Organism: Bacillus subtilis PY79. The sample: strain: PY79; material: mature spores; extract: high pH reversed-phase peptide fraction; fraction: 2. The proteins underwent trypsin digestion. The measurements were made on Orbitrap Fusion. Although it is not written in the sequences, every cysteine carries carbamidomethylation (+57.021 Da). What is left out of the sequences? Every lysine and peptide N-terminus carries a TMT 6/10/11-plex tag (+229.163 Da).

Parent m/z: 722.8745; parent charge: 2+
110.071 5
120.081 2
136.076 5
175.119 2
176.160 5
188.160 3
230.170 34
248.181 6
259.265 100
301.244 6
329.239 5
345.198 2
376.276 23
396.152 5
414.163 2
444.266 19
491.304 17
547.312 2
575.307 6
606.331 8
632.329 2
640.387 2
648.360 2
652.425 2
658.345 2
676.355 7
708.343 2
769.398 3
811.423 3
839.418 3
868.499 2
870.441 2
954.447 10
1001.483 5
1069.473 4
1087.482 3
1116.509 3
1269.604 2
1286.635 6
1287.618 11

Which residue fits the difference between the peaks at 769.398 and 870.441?
The match is threonine (T): gap 101.043, residue mass 101.048.

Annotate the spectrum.
136.08 [imm Y], 230.17 [tag ion], 301.24 [a1], 329.24 [b1], 376.28 [y1], 444.27 [b2], 491.30 [y2], 547.31 [a3], 575.31 [b3], 606.33 [y3], 648.36 [a4], 658.35 [b4-H2O], 676.36 [b4], 769.40 [y4], 811.42 [a5], 839.42 [b5], 870.44 [y5], 954.45 [b6], 1001.48 [y6], 1069.47 [b7], 1116.51 [y7]

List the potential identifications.
VDMTYN[+0.9840]DK 0.99

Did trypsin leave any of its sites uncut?
Count: 0.

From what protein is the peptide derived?
L-cystine-binding protein TcyA (tcyA, P42199), residues 192 to 199.

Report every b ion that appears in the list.
b1, b2, b3, b4, b5, b6 and b7.